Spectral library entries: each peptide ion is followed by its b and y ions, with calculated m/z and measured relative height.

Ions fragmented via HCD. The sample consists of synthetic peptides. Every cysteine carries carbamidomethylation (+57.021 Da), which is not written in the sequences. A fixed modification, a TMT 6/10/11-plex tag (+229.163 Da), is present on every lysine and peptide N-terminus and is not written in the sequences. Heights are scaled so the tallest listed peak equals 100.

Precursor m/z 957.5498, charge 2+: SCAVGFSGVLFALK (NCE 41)
[1538.8239, 1][b13]  [1437.8667, 1][y12]  [1425.7397, 5][b12]  [1366.8296, 2][y11]  [1354.7026, 9][b11]  [1267.7612, 9][y10]  [1210.7397, 2][y9]  [1207.6343, 20][b10]  [1094.5502, 42][b9]  [1063.6713, 9][y8]
[995.4818, 56][b8]  [976.6393, 8][y7]  [938.4603, 23][b7]  [919.6178, 4][y6]  [851.4283, 29][b6]  [820.5494, 21][y5]  [707.4653, 31][y4]  [704.3599, 58][b5]  [647.3384, 64][b4]  [560.3969, 39][y3]
[548.2700, 100][b3]  [489.3598, 44][y2]  [477.2329, 72][b2]  [376.2757, 86][y1]  [317.2022, 32][b1]

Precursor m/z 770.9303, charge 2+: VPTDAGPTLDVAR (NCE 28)
[1212.6219, 6][y12]  [899.4945, 4][y9]  [771.4359, 100][y7]  [642.3660, 4][b4]  [606.8146, 1][y12^2+]  [345.2245, 4][y3]  [329.2386, 16][b1]  [175.1190, 1][y1]

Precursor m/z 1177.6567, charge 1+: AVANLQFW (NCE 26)
[973.5668, 85][b7]  [877.4567, 2][y7]  [826.4984, 100][b6]  [698.4398, 51][b5]  [585.3558, 34][b4]  [480.2242, 1][y3]  [471.3128, 19][b3]  [400.2757, 20][b2]  [352.1656, 1][y2]  [301.2073, 8][b1]

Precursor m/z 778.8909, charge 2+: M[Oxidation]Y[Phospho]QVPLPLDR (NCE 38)
[1382.6628, 3][b9]  [1180.5762, 6][y9]  [1057.4991, 4][b6]  [937.5466, 5][y8]  [847.3622, 15][b4]  [809.4880, 9][y7]  [748.2938, 9][b3]  [710.4196, 51][y6]  [620.2353, 2][b2]  [613.3668, 4][y5]
[500.2827, 52][y4]  [403.2299, 3][y3]  [377.2056, 7][b1]  [290.1459, 9][y2]  [175.1190, 100][y1]

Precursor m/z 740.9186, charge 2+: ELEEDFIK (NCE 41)
[1122.6244, 13][y7]  [1105.5615, 11][b7]  [1009.5403, 10][y6]  [992.4774, 36][b6]  [880.4977, 10][y5]  [845.4090, 100][b5]  [751.4551, 14][y4]  [730.3821, 19][b4]  [636.4282, 48][y3]  [601.3395, 34][b3]
[489.3598, 22][y2]  [472.2969, 26][b2]  [376.2757, 60][y1]  [359.2128, 69][b1]

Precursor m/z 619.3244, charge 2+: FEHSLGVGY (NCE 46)
[900.4777, 1][b6]  [843.4562, 1][b5]  [730.3721, 9][b4]  [643.3401, 18][b3]  [506.2812, 100][b2]  [450.7425, 2][b6^2+]  [377.2386, 17][b1]  [365.6897, 18][b4^2+]  [239.1026, 5][y2]  [182.0812, 9][y1]

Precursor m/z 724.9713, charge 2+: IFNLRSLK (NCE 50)
[1106.6884, 4][y7]  [1073.6669, 2][b7]  [960.5828, 3][b6]  [959.6199, 2][y6]  [873.5508, 5][b5]  [845.5770, 3][y5]  [717.4497, 23][b4]  [604.3656, 79][b3]  [576.3918, 37][y3]  [490.3227, 54][b2]
[489.3598, 14][y2]  [437.2790, 2][b5^2+]  [423.2921, 1][y5^2+]  [376.2757, 39][y1]  [343.2543, 100][b1]

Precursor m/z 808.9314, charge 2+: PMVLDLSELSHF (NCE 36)
[1314.7177, 28][b10]  [1227.6857, 23][b9]  [1114.6016, 64][b8]  [985.5590, 24][b7]  [898.5269, 31][b6]  [785.4429, 100][b5]  [670.4160, 38][b4]  [557.3318, 32][b3]  [458.2635, 21][b2]  [390.1772, 31][y3]
[303.1452, 73][y2]

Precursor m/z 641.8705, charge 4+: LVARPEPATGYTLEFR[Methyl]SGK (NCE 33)
[948.5068, 11][y15^2+]  [938.0143, 3][b15^2+]  [864.4801, 43][b14^2+]  [835.4592, 43][y13^2+]  [799.9588, 10][b13^2+]  [786.9328, 3][y12^2+]  [751.4142, 8][y11^2+]  [743.4168, 11][b12^2+]  [741.4092, 4][y18^3+]  [708.3864, 2][y17^3+]
[700.8904, 6][y10^2+]  [692.8929, 5][b11^2+]  [682.3842, 4][b16^3+]  [611.3613, 3][b10^2+]  [590.8480, 3][y8^2+]  [582.8505, 2][b9^2+]  [557.3085, 5][y13^3+]  [540.3242, 2][y7^2+]  [520.3292, 13][y3]  [448.2818, 54][b6^2+]
[442.3227, 4][b2]  [433.2972, 6][y2]  [419.2608, 100][y5^2+]  [376.2757, 2][y1]  [343.2543, 3][b1]  [335.2341, 17][b4^2+]

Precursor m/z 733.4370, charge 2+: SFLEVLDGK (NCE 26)
[1149.6716, 6][y8]  [1090.5981, 1][b8]  [1033.5768, 47][b7]  [1002.6033, 6][y7]  [918.5498, 9][b6]  [889.5192, 11][y6]  [805.4657, 18][b5]  [760.4766, 16][y5]  [706.3973, 23][b4]  [661.4082, 20][y4]
[577.3547, 14][b3]  [548.3242, 16][y3]  [464.2707, 11][b2]  [433.2972, 100][y2]  [376.2757, 3][y1]  [317.2022, 12][b1]

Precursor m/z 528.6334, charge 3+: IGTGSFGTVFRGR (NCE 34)
[1241.6385, 6][y12]  [1083.5695, 4][y10]  [1049.5829, 5][b9]  [1026.5480, 2][y9]  [950.5145, 17][b8]  [939.5159, 4][y8]  [849.4668, 31][b7]  [792.4475, 33][y7]  [735.4260, 7][y6]  [705.3906, 28][b12^2+]
[676.8798, 9][b11^2+]  [645.3769, 100][b5]  [634.3784, 8][y5]  [621.3229, 86][y12^2+]  [592.8122, 10][y11^2+]  [558.3448, 43][b4]  [542.2883, 11][y10^2+]  [535.3099, 14][y4]  [513.7776, 4][y9^2+]  [501.3234, 14][b3]
[470.2616, 13][y8^2+]  [400.2757, 12][b2]  [396.7263, 14][y7^2+]  [388.2415, 3][y3]  [368.2166, 6][y6^2+]  [343.2543, 22][b1]  [317.6928, 11][y5^2+]  [268.1586, 4][y4^2+]  [232.1404, 18][y2]  [194.6244, 3][y3^2+]
[175.1190, 26][y1]

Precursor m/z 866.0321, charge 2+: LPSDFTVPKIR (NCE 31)
[1556.9452, 5][b10]  [1388.8099, 100][y10]  [1291.7572, 4][y9]  [1204.7251, 3][y8]  [1089.6982, 32][y7]  [989.5505, 7][b7]  [942.6298, 4][y6]  [890.4821, 3][b6]  [841.5821, 2][y5]  [789.4344, 4][b5]
[778.9763, 4][b10^2+]  [742.5137, 11][y4]  [722.4342, 1][b9^2+]  [694.9086, 34][y10^2+]  [642.3660, 27][b4]  [545.3527, 7][y7^2+]  [527.3391, 2][b3]  [440.3070, 2][b2]  [343.2543, 90][b1]  [175.1190, 8][y1]

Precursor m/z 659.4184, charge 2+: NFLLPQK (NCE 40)
[974.6236, 4][y6]  [942.5610, 1][b6]  [827.5552, 5][y5]  [814.5024, 1][b5]  [717.4497, 39][b4]  [714.4711, 21][y4]  [604.3656, 68][b3]  [601.3871, 100][y3]  [504.3343, 9][y2]  [491.2816, 50][b2]
[376.2757, 41][y1]  [344.2131, 35][b1]

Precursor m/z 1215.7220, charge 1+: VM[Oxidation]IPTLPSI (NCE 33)
[1084.6274, 2][b8]  [997.5953, 1][b7]  [900.5426, 55][b6]  [787.4586, 35][b5]  [740.4553, 3][y7]  [686.4108, 4][b4]  [627.3712, 20][y6]  [589.3581, 89][b3]  [476.2740, 100][b2]  [429.2708, 7][y4]
[329.2386, 34][b1]  [316.1867, 36][y3]  [219.1339, 2][y2]